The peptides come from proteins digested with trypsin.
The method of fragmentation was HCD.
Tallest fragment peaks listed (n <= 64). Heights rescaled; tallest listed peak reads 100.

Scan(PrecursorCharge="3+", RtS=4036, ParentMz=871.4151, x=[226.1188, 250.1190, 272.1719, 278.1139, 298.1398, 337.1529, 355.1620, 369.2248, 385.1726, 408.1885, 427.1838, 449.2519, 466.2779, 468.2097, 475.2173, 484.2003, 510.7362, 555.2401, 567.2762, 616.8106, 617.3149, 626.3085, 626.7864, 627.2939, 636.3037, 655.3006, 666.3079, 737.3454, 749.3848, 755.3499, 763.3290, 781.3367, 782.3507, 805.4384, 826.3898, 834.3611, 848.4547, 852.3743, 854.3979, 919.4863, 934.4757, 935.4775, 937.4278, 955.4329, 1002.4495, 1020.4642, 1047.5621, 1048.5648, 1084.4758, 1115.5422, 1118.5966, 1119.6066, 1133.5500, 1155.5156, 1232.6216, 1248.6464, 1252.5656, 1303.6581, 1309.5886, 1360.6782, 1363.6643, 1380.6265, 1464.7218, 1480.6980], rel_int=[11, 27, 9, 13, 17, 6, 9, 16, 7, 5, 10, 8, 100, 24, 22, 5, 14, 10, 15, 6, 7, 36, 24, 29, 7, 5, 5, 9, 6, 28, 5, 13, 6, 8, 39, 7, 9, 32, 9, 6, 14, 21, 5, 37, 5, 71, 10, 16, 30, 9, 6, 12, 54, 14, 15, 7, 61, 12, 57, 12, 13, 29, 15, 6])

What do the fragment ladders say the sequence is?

The neutral mass of the precursor (m/z 871.4151, 3+) is 2611.223 Da.

y series read C-terminus first; origin at water plus a proton (19.018):
y2 272.1719: +253.1541 = a gap (could be P + R, in either order)
y3 369.2248: +97.0529 = P
y4 466.2779: +97.0531 = P
y5 626.3085: +160.0306 = C(+57.02)
y6 755.3499: +129.0414 = E
y7 826.3898: +71.0399 = A
y8 955.4329: +129.0431 = E
y9 1084.4758: +129.0429 = E
y10 1155.5156: +71.0398 = A
y11 1252.5656: +97.0500 = P
y12 1309.5886: +57.0230 = G
y13 1380.6265: +71.0379 = A
Delta (MH+ - last y): 1231.60 = residues not identified by this step

b series read N-terminus first; origin at a proton (1.007):
b? 298.1398: +297.1325 = residues not identified by this step
b? 385.1726: +87.0328 = S
b? 666.3079: +281.1353 = residues not identified by this step
b? 737.3454: +71.0375 = A
b? 852.3743: +115.0289 = D
b? 1020.4642: +168.0899 = a gap (could be A + P, in either order)
b? 1133.5500: +113.0858 = L/I
b? 1232.6216: +99.0716 = V
b? 1303.6581: +71.0365 = A
b? 1360.6782: +57.0201 = G

That gives <gap 297.1325>S<gap 281.1353>AD<gap 168.0899>LVAGPAEEAEC(+57.02)PP<gap 253.1541>; these steps do not settle the rest. Mass does not tell L from I, so L stands for either.

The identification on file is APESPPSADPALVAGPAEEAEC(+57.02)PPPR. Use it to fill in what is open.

The gap of 297.1325 is APE, calculated 297.132.
The gap of 281.1353 is PPS, calculated 281.138.
The gap of 168.0899 is PA, calculated 168.090.
The gap of 253.1541 is PR, calculated 253.154.
The peptide's calculated mass is 2611.222 Da.

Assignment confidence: high
Fragment assignments: internal-AGP 226.12, y(2) 272.17, b(3) 298.14, internal-ADPA 355.16, y(3) 369.22, b(4) 385.17, internal-PAEE 427.18, y(4)-NH3 449.25, y(4) 466.28, internal-PPSAD 468.21, y(5) 626.31, y(11)++ 626.79, y(11)++ iso1 627.29, y(12)++ 655.30, b(7) 666.31, b(8) 737.35, y(6) 755.35, y(7) 826.39, b(9)-H2O 834.36, b(9) 852.37, y(8)-H2O 937.43, y(8) 955.43, b(11)-H2O 1002.45, b(11) 1020.46, y(9) 1084.48, b(12)-H2O 1115.54, b(12) 1133.55, y(10) 1155.52, b(13) 1232.62, y(11) 1252.57, b(14) 1303.66, y(12) 1309.59, b(15) 1360.68, y(13) 1380.63